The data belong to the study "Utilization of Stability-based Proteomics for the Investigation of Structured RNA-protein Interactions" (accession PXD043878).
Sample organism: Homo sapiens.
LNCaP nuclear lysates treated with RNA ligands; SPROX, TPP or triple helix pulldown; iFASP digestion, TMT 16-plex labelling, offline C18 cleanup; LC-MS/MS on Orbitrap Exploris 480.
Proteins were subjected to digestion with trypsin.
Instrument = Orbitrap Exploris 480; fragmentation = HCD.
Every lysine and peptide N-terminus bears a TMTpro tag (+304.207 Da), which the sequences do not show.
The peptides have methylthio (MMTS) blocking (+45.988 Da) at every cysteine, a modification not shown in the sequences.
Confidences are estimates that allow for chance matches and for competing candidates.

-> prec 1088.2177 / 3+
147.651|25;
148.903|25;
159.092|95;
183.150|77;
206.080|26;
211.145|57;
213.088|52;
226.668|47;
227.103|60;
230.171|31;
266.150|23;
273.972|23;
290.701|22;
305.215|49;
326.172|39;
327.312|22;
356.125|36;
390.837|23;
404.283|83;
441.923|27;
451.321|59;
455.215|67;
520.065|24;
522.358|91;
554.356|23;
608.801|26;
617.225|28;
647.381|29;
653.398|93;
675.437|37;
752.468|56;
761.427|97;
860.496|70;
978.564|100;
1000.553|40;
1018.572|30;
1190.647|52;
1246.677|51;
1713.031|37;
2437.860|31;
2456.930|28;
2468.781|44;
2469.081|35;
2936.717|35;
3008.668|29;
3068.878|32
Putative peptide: VWGNVGTVEWADPIEDPDPEVMAK (prob. 99%)
Formula: C135[13C]14H226N30[15N]4O45S
Theoretical neutral mass: 3261.6513 Da
Precursor mass error: -6.1 ppm
Explained intensity: 65%
Protein match: Heterogeneous nuclear ribonucleoprotein Q (SYNCRIP, O60506)
Protein positions: 313-336
Precursor neutral mass: 3261.631 Da
Residues whose order the peaks leave open: W2-G3, G6-T7, V8-E9, W10-D16, P17-D18, P19-E20
Matched peaks: imm W = 159.092; PI-CO internal = 183.150; PI internal = 211.145; DP internal = 213.088; PE internal = 227.103; whole tag = 305.215; DPI internal = 326.172; b1 = 404.283; y1 = 451.321; DPIE internal = 455.215; y2 = 522.358; b3 = 647.381; y3 = 653.398; y4 = 752.468; b4 = 761.427; b5 = 860.496; y6 = 978.564; b7-H2O = 1000.553; b7 = 1018.572; y8 = 1190.647; b9 = 1246.677